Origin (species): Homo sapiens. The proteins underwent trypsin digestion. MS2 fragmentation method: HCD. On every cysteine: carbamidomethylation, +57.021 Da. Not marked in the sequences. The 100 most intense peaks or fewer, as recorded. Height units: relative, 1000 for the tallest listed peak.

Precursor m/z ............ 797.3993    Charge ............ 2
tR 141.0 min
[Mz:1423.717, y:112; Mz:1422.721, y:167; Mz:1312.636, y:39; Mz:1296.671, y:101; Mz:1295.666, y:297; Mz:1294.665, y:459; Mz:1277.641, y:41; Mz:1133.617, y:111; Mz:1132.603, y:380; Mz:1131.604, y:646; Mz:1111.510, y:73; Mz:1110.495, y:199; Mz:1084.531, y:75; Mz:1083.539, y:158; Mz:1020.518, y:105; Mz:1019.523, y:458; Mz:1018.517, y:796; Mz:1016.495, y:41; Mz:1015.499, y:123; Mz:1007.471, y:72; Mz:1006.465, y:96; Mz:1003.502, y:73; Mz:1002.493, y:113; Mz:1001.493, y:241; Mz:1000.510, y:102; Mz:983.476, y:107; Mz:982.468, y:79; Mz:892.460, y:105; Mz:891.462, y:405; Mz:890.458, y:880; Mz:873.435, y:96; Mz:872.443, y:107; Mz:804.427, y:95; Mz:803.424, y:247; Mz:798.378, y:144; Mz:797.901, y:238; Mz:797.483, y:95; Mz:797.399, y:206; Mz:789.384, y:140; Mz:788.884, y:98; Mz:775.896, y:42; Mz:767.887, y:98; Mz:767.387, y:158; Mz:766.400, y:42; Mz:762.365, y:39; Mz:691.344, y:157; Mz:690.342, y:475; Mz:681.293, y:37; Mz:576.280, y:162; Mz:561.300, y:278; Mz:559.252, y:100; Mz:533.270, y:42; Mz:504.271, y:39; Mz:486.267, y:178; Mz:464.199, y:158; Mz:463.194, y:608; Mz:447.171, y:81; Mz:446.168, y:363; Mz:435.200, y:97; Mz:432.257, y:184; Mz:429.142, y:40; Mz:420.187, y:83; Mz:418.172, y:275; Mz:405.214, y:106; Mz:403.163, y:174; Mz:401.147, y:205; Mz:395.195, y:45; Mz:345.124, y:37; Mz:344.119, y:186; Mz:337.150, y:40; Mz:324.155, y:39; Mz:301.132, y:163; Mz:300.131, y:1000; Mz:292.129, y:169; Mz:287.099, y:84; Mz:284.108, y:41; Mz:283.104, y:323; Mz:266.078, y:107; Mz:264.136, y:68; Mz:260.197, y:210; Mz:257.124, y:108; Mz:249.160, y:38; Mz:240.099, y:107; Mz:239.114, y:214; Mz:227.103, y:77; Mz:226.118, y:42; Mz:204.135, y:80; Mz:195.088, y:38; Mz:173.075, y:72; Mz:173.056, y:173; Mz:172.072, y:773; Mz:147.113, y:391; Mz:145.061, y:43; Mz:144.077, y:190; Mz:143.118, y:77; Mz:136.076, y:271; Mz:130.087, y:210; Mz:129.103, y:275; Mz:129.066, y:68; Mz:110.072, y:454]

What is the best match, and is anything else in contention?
{"[Carbamyl]-QQYLQSIEEREK": "99%"}

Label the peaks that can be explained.
* 129.103 = y1-H2O
* 130.087 = y1-NH3
* 136.076 = Y immonium
* 144.077 = a1
* 147.113 = y1
* 172.072 = b1
* 173.075 = b1 13C
* 264.136 = int(QY-CO)
* 283.104 = b2-NH3
* 284.108 = b2-NH3 13C
* 292.129 = int(QY)
* 300.131 = b2
* 301.132 = b2 13C
* 405.214 = int(QYL)
* 432.257 = y3
* 435.200 = a3
* 446.168 = b3-NH3
* 447.171 = b3-NH3 13C
* 463.194 = b3
* 464.199 = b3 13C
* 533.270 = int(QYLQ)
* 559.252 = b4-NH3
* 561.300 = y4
* 576.280 = b4
* 690.342 = y5
* 691.344 = y5 13C
* 788.884 = parent-NH3++
* 789.384 = parent-NH3++ 13C
* 797.399 = parent++
* 797.901 = parent++ 13C
* 803.424 = y6
* 804.427 = y6 13C
* 872.443 = y7-H2O
* 873.435 = y7-NH3
* 890.458 = y7
* 891.462 = y7 13C
* 892.460 = y7 13C2
* 1000.510 = y8-H2O
* 1001.493 = y8-NH3
* 1002.493 = y8-NH3 13C
* 1003.502 = y8-NH3 13C2
* 1018.517 = y8
* 1019.523 = y8 13C
* 1020.518 = y8 13C2
* 1131.604 = y9
* 1132.603 = y9 13C
* 1277.641 = y10-NH3
* 1294.665 = y10
* 1295.666 = y10 13C
* 1296.671 = y10 13C2
* 1422.721 = y11
* 1423.717 = y11 13C

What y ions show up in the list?
y1, y3, y4, y5, y6, y7, y8, y9, y10 and y11.

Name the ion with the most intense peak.
m/z 300.131 is b2: the first 2 residues (QQ), charge 1+.

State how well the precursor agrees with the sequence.
Error in ppm: +2.9 (calculated m/z 797.3970).

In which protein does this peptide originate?
Succinate dehydrogenase [ubiquinone] iron-sulfur subunit, mitochondrial (SDHB, P21912), residues 168 to 179.